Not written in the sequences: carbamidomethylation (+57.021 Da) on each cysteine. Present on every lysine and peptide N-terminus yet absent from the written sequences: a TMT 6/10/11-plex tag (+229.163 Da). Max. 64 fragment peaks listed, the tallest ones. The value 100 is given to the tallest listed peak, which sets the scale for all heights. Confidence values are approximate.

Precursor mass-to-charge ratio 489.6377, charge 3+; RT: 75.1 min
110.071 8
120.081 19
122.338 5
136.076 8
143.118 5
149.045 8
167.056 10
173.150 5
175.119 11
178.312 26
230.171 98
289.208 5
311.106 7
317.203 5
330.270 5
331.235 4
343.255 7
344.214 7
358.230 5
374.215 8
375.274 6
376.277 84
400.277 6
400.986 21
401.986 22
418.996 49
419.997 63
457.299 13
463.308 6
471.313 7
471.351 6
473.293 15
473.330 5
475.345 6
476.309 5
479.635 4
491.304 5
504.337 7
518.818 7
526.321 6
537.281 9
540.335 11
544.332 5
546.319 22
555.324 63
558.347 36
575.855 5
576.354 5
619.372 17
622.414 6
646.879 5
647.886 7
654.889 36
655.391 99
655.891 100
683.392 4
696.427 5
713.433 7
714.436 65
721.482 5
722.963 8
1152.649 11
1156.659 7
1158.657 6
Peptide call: SVGAIAIIDK, carrying a sodium ion in place of a proton (+21.982 Da) at an undetermined site 0.40 / NFKAGDK 0.20
More than one peptide fits the precursor and some of the fragments.
Neutral mass: 1465.891 Da
Assigned peaks, taking the likeliest candidate: 230.171 = cleaved tag | 289.208 = a1 | 317.203 = b1 | 376.277 = y1 | 473.293 = b3 | 526.321 = y8^2 | 544.332 = b4 | 575.855 = y9^2 | 576.354 = y9^2 M+1

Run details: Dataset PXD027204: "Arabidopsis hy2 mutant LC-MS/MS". The sample comes from Arabidopsis thaliana. Sample details: strain: Col-4; material: seedlings; genotype: wild type; medium: half-strength Murashige and Skoog, 1% sucrose, agar; fraction: 5. Digest: trypsin. Instrument: Orbitrap Fusion Lumos; fragmentation: HCD.